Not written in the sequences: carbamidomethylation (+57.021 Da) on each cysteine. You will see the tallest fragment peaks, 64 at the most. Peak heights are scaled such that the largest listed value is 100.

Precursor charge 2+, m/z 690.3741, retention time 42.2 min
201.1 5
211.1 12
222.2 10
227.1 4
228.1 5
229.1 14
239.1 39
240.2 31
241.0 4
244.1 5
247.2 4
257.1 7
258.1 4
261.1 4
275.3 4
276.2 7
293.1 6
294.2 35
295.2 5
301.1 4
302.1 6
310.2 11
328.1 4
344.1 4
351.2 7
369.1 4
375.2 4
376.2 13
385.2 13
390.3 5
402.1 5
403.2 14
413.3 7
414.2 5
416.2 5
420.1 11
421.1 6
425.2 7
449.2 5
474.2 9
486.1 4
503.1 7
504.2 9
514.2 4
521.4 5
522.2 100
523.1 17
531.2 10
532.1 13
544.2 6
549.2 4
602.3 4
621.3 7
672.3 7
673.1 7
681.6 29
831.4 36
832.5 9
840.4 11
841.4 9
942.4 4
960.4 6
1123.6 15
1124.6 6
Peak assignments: 294.2: y2 +FK, 425.2: y3 +M, 522.2: y4 +P, 621.3: y5 +V, 831.4: y7 +PL, 416.2: y7^2+, 960.4: y8 +E, 1123.6: y9 +Y, 257.1: b2 +QK, 420.1: b3 +Y, 549.2: b4 +E, 276.2: y2-18, 504.2: y4-18, 942.4: y8-18, 239.1: b2-18, 402.1: b3-18, 403.2: b3-17, 531.2: b4-18, 532.1: b4-17, 840.4: b7-18, 229.1: a2, 681.6: precursor-18^2+, 523.1: y4 isotope, 832.5: y7 isotope, 1124.6: y9 isotope
Top candidate: QKYEPLVPMFK (confidence 99%)
Molecular formula: C66H102N14O16S; Calculated mass: 1378.7319 Da; Mass error: +1.3 ppm; Matched intensity: 61%; Bond coverage: 7 of 10; Residues whose order the peaks leave open: Q1-K2, P5-L6, F10-K11

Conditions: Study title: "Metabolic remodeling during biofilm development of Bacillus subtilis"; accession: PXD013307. Sample species: Bacillus subtilis subsp. subtilis NCIB 3610 = ATCC 6051 = DSM 10. Sample details: strain: NCIB 3610; material: pellicle biofilm cells; time: 32 h. Digestion was done with trypsin. Fragmentation type: HCD. Low-resolution MS/MS; allow 0.5 m/z on fragment masses.